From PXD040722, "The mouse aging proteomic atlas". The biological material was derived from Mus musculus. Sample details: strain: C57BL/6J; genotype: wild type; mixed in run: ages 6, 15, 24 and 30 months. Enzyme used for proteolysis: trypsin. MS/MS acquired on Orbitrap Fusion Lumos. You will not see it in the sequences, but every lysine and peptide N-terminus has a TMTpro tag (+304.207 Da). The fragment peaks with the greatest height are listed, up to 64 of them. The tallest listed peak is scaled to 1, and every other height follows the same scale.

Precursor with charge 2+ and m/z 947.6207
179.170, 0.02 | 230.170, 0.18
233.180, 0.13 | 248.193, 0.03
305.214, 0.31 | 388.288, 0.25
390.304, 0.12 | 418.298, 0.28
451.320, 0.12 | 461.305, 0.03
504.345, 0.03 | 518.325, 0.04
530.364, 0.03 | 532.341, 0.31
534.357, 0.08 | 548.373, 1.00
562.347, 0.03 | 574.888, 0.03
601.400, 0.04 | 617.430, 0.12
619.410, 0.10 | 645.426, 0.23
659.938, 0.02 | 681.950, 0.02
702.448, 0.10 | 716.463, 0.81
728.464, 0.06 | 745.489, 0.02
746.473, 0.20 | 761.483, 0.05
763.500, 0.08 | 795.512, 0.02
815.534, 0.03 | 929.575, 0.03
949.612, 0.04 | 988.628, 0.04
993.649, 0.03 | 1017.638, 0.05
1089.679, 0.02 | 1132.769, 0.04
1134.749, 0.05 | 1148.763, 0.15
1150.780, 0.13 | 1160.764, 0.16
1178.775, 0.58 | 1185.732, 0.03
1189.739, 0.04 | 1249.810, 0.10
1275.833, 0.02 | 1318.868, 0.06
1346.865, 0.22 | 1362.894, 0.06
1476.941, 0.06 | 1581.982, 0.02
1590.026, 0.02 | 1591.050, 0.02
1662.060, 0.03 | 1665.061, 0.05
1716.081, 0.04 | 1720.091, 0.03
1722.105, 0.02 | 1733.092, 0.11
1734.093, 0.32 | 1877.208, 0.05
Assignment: LNITKPAPK
P(correct): 0.99
Mods: only the fixed ones | Molecular formula: C69[13C]21H155N15[15N]6O21 | Calculated mass: 1893.2233 Da | Error: +1.9 ppm | Explained intensity: 74% | Bonds covered: 8 of 8 | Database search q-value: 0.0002 | Taxon: Mus musculus
Peak annotations:
179.170, 0.02 <?> | 230.170, 0.18 <?>
233.180, 0.13 <?> | 248.193, 0.03 <?>
305.214, 0.31 <tag ion> | 388.288, 0.25 <?>
390.304, 0.12 <a1> | 418.298, 0.28 <b1>
451.320, 0.12 <y1> | 461.305, 0.03 <?>
504.345, 0.03 <a2> | 518.325, 0.04 <?>
530.364, 0.03 <y2-H2O> | 532.341, 0.31 <b2>
534.357, 0.08 <TK internal> | 548.373, 1.00 <y2>
562.347, 0.03 <?> | 574.888, 0.03 <y5^2+>
601.400, 0.04 <y3-H2O> | 617.430, 0.12 <a3>
619.410, 0.10 <y3> | 645.426, 0.23 <b3>
659.938, 0.02 <?> | 681.950, 0.02 <y7^2+>
702.448, 0.10 <TKPA internal> | 716.463, 0.81 <y4>
728.464, 0.06 <b4-H2O> | 745.489, 0.02 <?>
746.473, 0.20 <b4> | 761.483, 0.05 <NITK internal>
763.500, 0.08 <?> | 795.512, 0.02 <?>
815.534, 0.03 <?> | 929.575, 0.03 <?>
949.612, 0.04 <?> | 988.628, 0.04 <?>
993.649, 0.03 <?> | 1017.638, 0.05 <?>
1089.679, 0.02 <?> | 1132.769, 0.04 <?>
1134.749, 0.05 <?> | 1148.763, 0.15 <y5>
1150.780, 0.13 <a5> | 1160.764, 0.16 <b5-H2O>
1178.775, 0.58 <b5> | 1185.732, 0.03 <?>
1189.739, 0.04 <?> | 1249.810, 0.10 <y6>
1275.833, 0.02 <b6> | 1318.868, 0.06 <a7>
1346.865, 0.22 <b7> | 1362.894, 0.06 <y7>
1476.941, 0.06 <y8> | 1581.982, 0.02 <?>
1590.026, 0.02 <?> | 1591.050, 0.02 <?>
1662.060, 0.03 <?> | 1665.061, 0.05 <?>
1716.081, 0.04 <?> | 1720.091, 0.03 <?>
1722.105, 0.02 <?> | 1733.092, 0.11 <?>
1734.093, 0.32 <?> | 1877.208, 0.05 <?>